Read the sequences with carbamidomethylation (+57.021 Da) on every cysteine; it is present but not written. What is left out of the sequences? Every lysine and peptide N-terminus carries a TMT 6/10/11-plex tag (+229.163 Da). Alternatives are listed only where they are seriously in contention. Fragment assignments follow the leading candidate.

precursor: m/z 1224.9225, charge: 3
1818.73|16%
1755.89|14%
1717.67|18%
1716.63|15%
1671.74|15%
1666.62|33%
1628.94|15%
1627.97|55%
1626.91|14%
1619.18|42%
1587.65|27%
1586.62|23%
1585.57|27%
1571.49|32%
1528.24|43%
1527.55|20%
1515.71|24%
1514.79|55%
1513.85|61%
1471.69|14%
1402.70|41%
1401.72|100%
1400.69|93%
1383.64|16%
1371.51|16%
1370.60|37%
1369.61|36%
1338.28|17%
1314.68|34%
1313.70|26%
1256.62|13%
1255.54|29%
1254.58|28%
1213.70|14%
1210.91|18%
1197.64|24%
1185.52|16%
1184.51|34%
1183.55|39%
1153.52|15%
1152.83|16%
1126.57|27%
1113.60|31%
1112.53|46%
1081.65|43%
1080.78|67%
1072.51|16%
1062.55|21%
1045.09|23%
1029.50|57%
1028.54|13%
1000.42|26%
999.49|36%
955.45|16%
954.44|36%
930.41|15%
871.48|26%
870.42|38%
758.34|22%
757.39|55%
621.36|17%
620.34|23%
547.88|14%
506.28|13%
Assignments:
| m/z | ion |
|---|---|
| 620.34 | y6 |
| 757.39 | y7 |
| 870.42 | y8 |
| 999.49 | y9 |
| 1313.70 | y12 |
| 1400.69 | y13 |
| 1513.85 | y14 |
| 1626.91 | y15 |
| 1152.83 | y21²⁺ |
| 506.28 | b2 |
| 954.44 | b6 |
| 1183.55 | b9 |
| 1254.58 | b10 |
| 1369.61 | b11 |
| 1585.57 | b13 |
| 1716.63 | b14 |
| 1080.78 | b18²⁺ |
| 1527.55 | b26²⁺ |
| 1383.64 | y13-NH3 |
| 1112.53 | b8 or y10 |
| 758.34 | y7 13C |
| 871.48 | y8 13C |
| 955.45 | b6 13C |
| 1000.42 | y9 13C |
| 1184.51 | b9 13C |
| 1370.60 | b11 13C |
| 1514.79 | y14 13C |
| 1586.62 | b13 13C |
| 1717.67 | b14 13C |
Peptide matches:
1) IYCCGAGTAADTDMTTQLISSNLELHSLSTGR (high, 99%)
PTMs: only the fixed ones
Formula: C149[13C]4H251N42[15N]O55S3
Monoisotopic mass: 3671.7432 Da
Mass error: +0.7 ppm
Intensity explained: 50%
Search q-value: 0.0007
From protein: Proteasome subunit beta type-7 (PSMB7, Q99436)
Position in protein: 84-115
Organism: Homo sapiens
Measured neutral mass: 3671.746 Da

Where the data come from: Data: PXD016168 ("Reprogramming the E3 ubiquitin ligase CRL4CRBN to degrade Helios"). Taxonomy: Homo sapiens. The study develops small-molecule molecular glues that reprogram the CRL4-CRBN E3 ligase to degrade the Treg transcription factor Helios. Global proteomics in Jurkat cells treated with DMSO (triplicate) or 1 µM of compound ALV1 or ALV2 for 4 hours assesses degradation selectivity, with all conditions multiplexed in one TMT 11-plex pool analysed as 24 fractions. Conditions of this sample: run type: fraction series; strain: Jurkat; material: cells; health: T-cell acute lymphoblastic leukemia cell line; time: 4 hours; tmt channels: vehicle (DMSO) x3, ALV1 1 µM, ALV2 1 µM; fraction: 6. The sample was digested using trypsin. Mass spectrometer: Orbitrap Fusion Lumos. Fragmentation method: CID. Fragment masses are of low resolution, good to about 0.5 m/z.